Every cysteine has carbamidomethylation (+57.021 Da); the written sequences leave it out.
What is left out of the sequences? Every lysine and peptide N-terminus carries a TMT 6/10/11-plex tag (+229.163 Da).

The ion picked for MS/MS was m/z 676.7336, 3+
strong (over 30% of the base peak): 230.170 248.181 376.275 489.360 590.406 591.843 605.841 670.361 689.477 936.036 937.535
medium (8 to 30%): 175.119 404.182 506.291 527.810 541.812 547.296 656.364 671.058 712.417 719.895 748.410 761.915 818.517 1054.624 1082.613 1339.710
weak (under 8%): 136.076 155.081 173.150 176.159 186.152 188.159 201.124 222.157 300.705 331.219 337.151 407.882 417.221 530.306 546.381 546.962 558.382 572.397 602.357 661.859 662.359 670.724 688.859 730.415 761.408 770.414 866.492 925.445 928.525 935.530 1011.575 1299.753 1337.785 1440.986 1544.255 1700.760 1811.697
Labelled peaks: 155.081 -> int(PG); 201.124 -> int(VT); 230.170 -> whole tag; 300.705 -> b3++; 331.219 -> b1; 376.275 -> y1; 489.360 -> y2; 506.291 -> b8++; 541.812 -> b9++; 572.397 -> y3-H2O; 590.406 -> y3; 605.841 -> b10++; 670.361 -> b11++; 670.724 -> parent-H2O+++; 671.058 -> parent-NH3+++; 689.477 -> y4; 712.417 -> b4-NH3; 719.895 -> b12++; 761.408 -> b13-H2O++; 770.414 -> b13++; 818.517 -> y5; 866.492 -> b6-NH3; 937.535 -> b7-NH3; 1011.575 -> b8; 1054.624 -> a9; 1082.613 -> b9; 1299.753 -> y11; 1339.710 -> b11
Peptide candidates:
1. TLREPGAGAQEVTLK: 0.99
Mods: only the fixed ones
Elemental formula: C83[13C]8H156N22[15N]2O27
Error: +0.4 ppm
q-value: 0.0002
Neutral mass: 2027.179 Da

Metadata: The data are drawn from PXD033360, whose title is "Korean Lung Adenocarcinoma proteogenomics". The sample was taken from Homo sapiens. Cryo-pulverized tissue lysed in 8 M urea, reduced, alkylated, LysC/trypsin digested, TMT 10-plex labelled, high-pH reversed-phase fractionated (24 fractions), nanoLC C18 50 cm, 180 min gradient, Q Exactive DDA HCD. Experimental condition: material: lung tissue; clinical group: never-smoker lung adenocarcinoma without EGFR or ALK alteration; extract: tryptic peptides, high-pH reversed-phase fraction, global proteome; fraction: 19. Proteolysis was carried out with trypsin. Fragmentation: HCD; instrument: Q Exactive.